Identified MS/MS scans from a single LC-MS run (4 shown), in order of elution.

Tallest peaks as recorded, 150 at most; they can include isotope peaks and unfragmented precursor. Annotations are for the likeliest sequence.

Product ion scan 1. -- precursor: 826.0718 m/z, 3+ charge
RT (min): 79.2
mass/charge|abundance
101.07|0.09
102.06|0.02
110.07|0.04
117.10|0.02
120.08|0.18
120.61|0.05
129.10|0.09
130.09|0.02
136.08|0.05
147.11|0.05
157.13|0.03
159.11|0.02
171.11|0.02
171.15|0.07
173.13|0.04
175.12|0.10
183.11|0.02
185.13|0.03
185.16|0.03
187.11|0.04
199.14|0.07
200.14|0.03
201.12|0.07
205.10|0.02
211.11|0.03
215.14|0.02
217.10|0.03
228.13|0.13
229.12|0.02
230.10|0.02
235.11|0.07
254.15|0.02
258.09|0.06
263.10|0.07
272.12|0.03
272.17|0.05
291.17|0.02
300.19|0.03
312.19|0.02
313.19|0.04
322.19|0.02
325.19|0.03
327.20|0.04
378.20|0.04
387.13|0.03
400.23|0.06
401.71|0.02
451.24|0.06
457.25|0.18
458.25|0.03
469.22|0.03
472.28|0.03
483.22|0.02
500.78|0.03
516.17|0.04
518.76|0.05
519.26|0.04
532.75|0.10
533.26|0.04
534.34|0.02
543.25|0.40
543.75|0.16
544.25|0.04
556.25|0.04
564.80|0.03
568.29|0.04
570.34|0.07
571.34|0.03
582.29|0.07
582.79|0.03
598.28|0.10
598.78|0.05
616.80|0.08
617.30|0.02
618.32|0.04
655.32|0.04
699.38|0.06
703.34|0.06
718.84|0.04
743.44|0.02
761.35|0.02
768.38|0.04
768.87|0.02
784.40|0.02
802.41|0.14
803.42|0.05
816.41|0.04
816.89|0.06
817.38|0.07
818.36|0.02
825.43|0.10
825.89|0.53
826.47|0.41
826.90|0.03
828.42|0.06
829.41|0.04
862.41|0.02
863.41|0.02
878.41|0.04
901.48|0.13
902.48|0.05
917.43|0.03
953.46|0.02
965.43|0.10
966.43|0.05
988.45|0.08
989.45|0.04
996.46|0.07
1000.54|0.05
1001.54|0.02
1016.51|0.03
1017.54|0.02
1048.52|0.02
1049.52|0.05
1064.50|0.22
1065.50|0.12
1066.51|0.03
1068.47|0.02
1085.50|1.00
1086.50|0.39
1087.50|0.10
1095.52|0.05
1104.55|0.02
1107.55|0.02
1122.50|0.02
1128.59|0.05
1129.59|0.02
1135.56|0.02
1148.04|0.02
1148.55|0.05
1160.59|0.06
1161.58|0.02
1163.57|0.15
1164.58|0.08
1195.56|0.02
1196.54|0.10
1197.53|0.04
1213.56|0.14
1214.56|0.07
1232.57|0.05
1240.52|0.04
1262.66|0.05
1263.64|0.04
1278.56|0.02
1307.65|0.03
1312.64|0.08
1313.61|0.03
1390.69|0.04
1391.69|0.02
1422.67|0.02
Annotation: immonium Q = 101.07; immonium E = 102.06; immonium F = 120.08; internal IG = 171.11; internal VV-CO = 171.15; y1 = 175.12; internal VV = 199.14; internal VQ-CO = 200.14; internal GF = 205.10; internal VQ = 228.13; internal PC(cam)-CO = 230.10; a2 = 235.11; internal PC(cam) = 258.09; b2 = 263.10; internal PSK = 313.19; internal VQP = 325.19; internal VVQ = 327.20; internal PC(cam)E = 387.13; y3 = 400.23; y4 = 457.25; y4 iso1 = 458.25; b9++ = 483.22; internal PC(cam)EE = 516.17; b10++ = 532.75; b10++ iso1 = 533.26; y9++ = 543.25; y9++ iso1 = 543.75; y9++ iso2 = 544.25; y5 = 570.34; y5 iso1 = 571.34; b11++ = 582.29; b11++ iso1 = 582.79; y10-H2O++ = 598.28; y10-H2O++ iso1 = 598.78; y6 = 699.38; b7 = 761.35; b8 = 818.36; y7 = 828.42; y14++ = 829.41; b9 = 965.43; b9 iso1 = 966.43; y8 = 988.45; y8 iso1 = 989.45; y19-H2O++ = 1049.52; b10 = 1064.50; b10 iso1 = 1065.50; b10 iso2 = 1066.51; y9-NH3 = 1068.47; y9 = 1085.50; y9 iso1 = 1086.50; y9 iso2 = 1087.50; b11 = 1163.57; b11 iso1 = 1164.58; y10-H2O = 1195.56; y10-NH3 = 1196.54; y10 = 1213.56; y10 iso1 = 1214.56; y11 = 1312.64; b13 = 1390.69; b13 iso1 = 1391.69
Call: FDPSKGEGFVVVQPC(cam)EEIGPQR via the M+1 peak
How sure: high
Modifications: carbamidomethylation on C15
Chemical formula: C109H167N29O35S
Intensity explained: 57%

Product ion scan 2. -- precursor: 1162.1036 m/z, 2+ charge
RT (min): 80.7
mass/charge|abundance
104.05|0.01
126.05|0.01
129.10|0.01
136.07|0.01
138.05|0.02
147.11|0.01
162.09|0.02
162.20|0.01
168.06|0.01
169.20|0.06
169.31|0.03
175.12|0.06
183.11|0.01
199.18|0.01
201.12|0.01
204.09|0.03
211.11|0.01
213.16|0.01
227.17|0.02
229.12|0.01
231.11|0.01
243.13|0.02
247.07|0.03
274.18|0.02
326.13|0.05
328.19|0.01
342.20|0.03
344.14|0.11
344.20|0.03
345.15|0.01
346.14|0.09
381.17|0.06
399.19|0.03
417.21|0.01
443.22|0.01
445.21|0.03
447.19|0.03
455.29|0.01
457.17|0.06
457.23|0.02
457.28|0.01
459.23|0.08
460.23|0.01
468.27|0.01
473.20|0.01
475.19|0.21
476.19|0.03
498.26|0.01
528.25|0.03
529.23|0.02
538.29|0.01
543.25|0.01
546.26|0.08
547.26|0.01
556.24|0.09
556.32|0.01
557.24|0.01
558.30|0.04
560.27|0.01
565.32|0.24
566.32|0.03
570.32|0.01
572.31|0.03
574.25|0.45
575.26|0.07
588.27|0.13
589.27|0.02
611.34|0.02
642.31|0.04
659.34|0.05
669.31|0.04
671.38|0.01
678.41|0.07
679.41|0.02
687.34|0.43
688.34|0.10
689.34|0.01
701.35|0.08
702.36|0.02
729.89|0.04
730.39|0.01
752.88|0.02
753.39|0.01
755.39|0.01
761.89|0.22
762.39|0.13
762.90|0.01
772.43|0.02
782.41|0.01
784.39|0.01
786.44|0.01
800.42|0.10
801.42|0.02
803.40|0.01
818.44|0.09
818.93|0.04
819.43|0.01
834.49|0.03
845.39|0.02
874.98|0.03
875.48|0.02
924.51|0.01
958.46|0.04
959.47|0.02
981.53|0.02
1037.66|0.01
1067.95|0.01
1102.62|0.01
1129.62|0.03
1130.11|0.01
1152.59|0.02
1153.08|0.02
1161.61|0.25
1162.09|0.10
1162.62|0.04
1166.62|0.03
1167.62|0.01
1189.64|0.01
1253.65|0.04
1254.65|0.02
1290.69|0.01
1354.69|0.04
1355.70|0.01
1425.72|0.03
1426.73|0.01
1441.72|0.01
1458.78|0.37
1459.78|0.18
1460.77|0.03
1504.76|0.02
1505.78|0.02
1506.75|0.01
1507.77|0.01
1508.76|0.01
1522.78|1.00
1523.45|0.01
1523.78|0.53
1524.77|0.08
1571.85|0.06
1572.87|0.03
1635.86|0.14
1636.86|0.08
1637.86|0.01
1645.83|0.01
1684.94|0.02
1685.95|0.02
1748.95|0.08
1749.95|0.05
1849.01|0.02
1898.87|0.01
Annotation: immonium M = 104.05; y1 = 175.12; internal II-CO = 199.18; a2 = 201.12; b2-H2O = 211.11; internal VI = 213.16; internal II = 227.17; b2 = 229.12; internal MV = 231.11; internal DM = 247.07; y2 = 274.18; b3-H2O = 326.13; b3 = 344.14; internal MVI = 344.20; b3 iso1 = 345.15; internal VDM = 346.14; internal M(ox)GVL = 417.21; internal VDMV = 445.21; a4 = 447.19; b4-H2O = 457.17; internal MVII = 457.28; internal DMVI = 459.23; internal DMVI iso1 = 460.23; y4 = 468.27; b4 = 475.19; b4 iso1 = 476.19; a5 = 546.26; a5 iso1 = 547.26; b5-H2O = 556.24; b5-H2O iso1 = 557.24; y5 = 565.32; y5 iso1 = 566.32; b5 = 574.25; b5 iso1 = 575.26; a6 = 659.34; y6 = 678.41; y6 iso1 = 679.41; b6 = 687.34; b6 iso1 = 688.34; b6 iso2 = 689.34; y15-CH4SO++ = 729.89; y15-CH4SO++ iso1 = 730.39; y15-H2O++ = 752.88; y15-H2O++ iso1 = 753.39; y15++ = 761.89; y15++ iso1 = 762.39; y15++ iso2 = 762.90; a7 = 772.43; b7-H2O = 782.41; y16-CH4SO++ = 786.44; b7 = 800.42; b7 iso1 = 801.42; y16++ = 818.44; y16++ iso1 = 818.93; y16++ iso2 = 819.43; y8 = 834.49; y17++ = 874.98; y17++ iso1 = 875.48; y18++ = 924.51; y9 = 981.53; precursor-H2O++ = 1152.59; precursor-H2O++ iso1 = 1153.08; y11 = 1166.62; y11 iso1 = 1167.62; y12-CH4SO = 1189.64; y12 = 1253.65; y12 iso1 = 1254.65; y13-CH4SO = 1290.69; y13 = 1354.69; y13 iso1 = 1355.70; y14 = 1425.72; y14 iso1 = 1426.73; y15-CH4SO = 1458.78; y15-CH4SO iso1 = 1459.78; y15-CH4SO iso2 = 1460.77; y15-H2O = 1504.76; y15-H2O iso1 = 1505.78; y15 = 1522.78; y15 iso1 = 1523.78; y15 iso2 = 1524.77; y16-CH4SO = 1571.85; y16 = 1635.86; y16 iso1 = 1636.86; y16 iso2 = 1637.86; y17-CH4SO = 1684.94; y17-CH4SO iso1 = 1685.95; y17 = 1748.95; y17 iso1 = 1749.95
Call: EVDMVIIPATSGQM(ox)GVLPGHVR via the M+1 peak
How sure: high
Modifications: oxidation on M14
Chemical formula: C100H168N28O31S2
Intensity explained: 79%

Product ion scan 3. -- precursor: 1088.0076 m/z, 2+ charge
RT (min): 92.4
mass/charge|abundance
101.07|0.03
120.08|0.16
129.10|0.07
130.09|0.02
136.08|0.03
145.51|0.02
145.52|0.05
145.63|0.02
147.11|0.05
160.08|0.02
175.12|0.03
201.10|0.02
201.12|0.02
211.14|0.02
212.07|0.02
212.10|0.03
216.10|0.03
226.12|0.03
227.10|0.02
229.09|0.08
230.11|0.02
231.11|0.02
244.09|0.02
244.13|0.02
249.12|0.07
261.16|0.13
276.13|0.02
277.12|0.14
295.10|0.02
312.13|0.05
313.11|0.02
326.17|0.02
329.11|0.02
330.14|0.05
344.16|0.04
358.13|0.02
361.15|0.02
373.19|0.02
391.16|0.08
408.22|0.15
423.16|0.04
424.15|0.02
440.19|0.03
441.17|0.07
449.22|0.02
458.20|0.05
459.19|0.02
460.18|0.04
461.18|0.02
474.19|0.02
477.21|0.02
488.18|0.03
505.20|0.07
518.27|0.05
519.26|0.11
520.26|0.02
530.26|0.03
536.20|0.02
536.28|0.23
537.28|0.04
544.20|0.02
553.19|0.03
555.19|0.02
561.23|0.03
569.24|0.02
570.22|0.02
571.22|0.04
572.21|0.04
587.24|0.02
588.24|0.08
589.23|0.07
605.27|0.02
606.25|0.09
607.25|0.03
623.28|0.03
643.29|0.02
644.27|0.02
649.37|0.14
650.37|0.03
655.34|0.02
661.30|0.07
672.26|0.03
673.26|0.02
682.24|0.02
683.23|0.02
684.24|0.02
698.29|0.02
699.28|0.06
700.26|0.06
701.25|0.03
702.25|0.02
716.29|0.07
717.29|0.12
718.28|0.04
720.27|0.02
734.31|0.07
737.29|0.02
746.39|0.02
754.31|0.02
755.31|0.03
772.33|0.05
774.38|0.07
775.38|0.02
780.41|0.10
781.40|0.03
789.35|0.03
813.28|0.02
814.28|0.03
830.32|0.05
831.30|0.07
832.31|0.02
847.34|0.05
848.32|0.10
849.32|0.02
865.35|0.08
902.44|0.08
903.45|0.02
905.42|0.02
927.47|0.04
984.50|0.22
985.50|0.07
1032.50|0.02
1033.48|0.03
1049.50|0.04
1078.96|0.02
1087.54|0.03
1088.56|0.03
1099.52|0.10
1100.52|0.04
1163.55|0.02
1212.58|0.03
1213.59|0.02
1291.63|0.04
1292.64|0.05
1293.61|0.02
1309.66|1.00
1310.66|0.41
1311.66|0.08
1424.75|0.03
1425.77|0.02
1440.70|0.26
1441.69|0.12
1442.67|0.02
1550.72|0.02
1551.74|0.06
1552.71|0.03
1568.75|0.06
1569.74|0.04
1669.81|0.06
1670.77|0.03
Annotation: immonium Q = 101.07; immonium F = 120.08; y1-H2O = 129.10; y1-NH3 = 130.09; y1 = 147.11; internal NN-CO = 201.10; internal PL = 211.14; internal TQ-H2O = 212.10; internal NT = 216.10; internal NN = 229.09; internal TQ = 230.11; internal EN = 244.09; y2-NH3 = 244.13; a2 = 249.12; y2 = 261.16; internal QF = 276.13; b2 = 277.12; internal NNT-H2O = 312.13; internal PLD = 326.17; internal NNT = 330.14; internal NTQ = 344.16; internal ENN = 358.13; internal TQM = 361.15; internal MIQ = 373.19; b3 = 391.16; y3 = 408.22; internal GFMI = 449.22; internal NNTQ = 458.20; a4 = 477.21; b4-NH3 = 488.18; b4 = 505.20; y4-H2O = 518.27; y4-NH3 = 519.26; internal FMIQ = 520.26; internal PLDGF = 530.26; y4 = 536.28; y4 iso1 = 537.28; b5-H2O = 588.24; b5-NH3 = 589.23; b5 = 606.25; b5 iso1 = 607.25; y5 = 649.37; y5 iso1 = 650.37; y11++ = 655.34; internal PLDGFM = 661.30; b6-H2O = 716.29; b6-NH3 = 717.29; b6 = 734.31; y6 = 780.41; b7-H2O = 847.34; b7-NH3 = 848.32; b7-NH3 iso1 = 849.32; b7 = 865.35; y7 = 927.47; y8 = 984.50; y8 iso1 = 985.50; y9 = 1099.52; y9 iso1 = 1100.52; y11-NH3 = 1292.64; y11 = 1309.66; y11 iso1 = 1310.66; y11 iso2 = 1311.66; y12 = 1440.70; y12 iso1 = 1441.69; y13-NH3 = 1551.74; y13 = 1568.75; y13 iso1 = 1569.74; y14 = 1669.81
Call: FENNTQMPLDGFMIQFNK via the M+1 peak
How sure: high
Modifications: none
Chemical formula: C97H144N24O29S2
Intensity explained: 72%

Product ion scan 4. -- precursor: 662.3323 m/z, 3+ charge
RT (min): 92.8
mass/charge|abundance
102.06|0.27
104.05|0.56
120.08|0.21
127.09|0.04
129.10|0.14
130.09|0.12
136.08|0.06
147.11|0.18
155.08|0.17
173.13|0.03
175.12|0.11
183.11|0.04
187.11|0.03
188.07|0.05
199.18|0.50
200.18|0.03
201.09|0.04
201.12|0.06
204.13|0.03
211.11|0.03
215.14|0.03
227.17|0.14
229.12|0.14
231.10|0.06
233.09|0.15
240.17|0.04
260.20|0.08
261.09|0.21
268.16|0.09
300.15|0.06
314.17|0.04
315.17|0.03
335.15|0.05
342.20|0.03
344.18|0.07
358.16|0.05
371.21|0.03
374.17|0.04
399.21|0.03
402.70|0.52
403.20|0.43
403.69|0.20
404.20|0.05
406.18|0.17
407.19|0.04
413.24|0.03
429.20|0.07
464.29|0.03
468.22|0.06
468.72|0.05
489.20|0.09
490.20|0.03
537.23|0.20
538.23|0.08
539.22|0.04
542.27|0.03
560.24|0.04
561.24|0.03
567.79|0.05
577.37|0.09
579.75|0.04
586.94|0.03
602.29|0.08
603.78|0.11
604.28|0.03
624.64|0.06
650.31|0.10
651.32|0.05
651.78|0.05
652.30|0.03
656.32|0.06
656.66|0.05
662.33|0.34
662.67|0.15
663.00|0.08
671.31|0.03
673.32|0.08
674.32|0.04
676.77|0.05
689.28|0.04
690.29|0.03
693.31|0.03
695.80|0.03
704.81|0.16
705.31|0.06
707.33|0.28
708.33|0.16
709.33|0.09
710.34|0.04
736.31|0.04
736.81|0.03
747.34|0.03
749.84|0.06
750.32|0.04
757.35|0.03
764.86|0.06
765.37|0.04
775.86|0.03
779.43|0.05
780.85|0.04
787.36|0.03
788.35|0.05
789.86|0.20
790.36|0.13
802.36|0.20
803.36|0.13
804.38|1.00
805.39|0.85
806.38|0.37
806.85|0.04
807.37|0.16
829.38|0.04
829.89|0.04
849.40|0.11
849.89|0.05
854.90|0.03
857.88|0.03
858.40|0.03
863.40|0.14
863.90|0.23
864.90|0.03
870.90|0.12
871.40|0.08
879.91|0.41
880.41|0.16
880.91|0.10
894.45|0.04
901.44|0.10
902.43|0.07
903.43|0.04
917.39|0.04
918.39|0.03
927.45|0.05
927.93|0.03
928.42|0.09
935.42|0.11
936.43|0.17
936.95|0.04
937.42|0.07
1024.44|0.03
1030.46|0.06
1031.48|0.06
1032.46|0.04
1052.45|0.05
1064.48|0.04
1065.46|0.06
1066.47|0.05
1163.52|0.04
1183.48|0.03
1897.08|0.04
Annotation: immonium E = 102.06; immonium F = 120.08; y1-H2O = 129.10; y1-NH3 = 130.09; y1 = 147.11; a2 = 199.18; a2 iso1 = 200.18; y3++ = 204.13; b2 = 227.17; y2 = 260.20; internal ITE = 344.18; internal ELIG = 413.24; y4 = 464.29; y5 = 577.37; y10++ = 579.75; y16+++ = 586.94; y17+++ = 624.64; y12++ = 651.78; precursor-H2O+++ = 656.32; precursor-H2O+++ iso1 = 656.66; precursor+++ = 662.33; precursor+++ iso1 = 662.67; y14++ = 764.86; y14++ iso1 = 765.37; y7 = 779.43; y15++ = 829.38; y16-H2O++ = 870.90; y16-H2O++ iso1 = 871.40; y16++ = 879.91; y16++ iso1 = 880.41; y16++ iso2 = 880.91; y8 = 894.45; y17-H2O++ = 927.45; y17-NH3++ = 927.93; y17++ = 936.43
Call: LITELIGSPEDSDLGFLK with a calcium ion in place of two protons (+37.947 Da) (unlocalised)
How sure: fairly high

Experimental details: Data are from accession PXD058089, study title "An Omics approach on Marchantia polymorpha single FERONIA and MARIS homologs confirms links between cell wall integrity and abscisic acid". The specimen is from Marchantia polymorpha. The study compares Marchantia polymorpha knock-down mutants of the FERONIA homolog (Mpfer-1) and the MARIS homolog (Mpmri-1) with wild-type Tak-1 and Tak-2 by transcriptomics and proteomics. It asks how these cell wall integrity components regulate defense and abscisic acid responses. Thalli with rhizoids ground, urea/DTT extraction, chloroform-methanol precipitation, trypsin digest; pooled library SCX StageTip fractionation; EASY-nLC 1200 C18 nanoLC, Q Exactive Plus, data-dependent Top15 HCD. Sample details: run type: fraction series; material: thallus with rhizoids; pooled conditions: Tak-1, Tak-2, Mpfer-1, Mpmri-1; extract: strong cation exchange fractionation; fraction: SCX fraction 7. The digest was prepared with trypsin. Precursors were fragmented using HCD; instrument: Q Exactive Plus.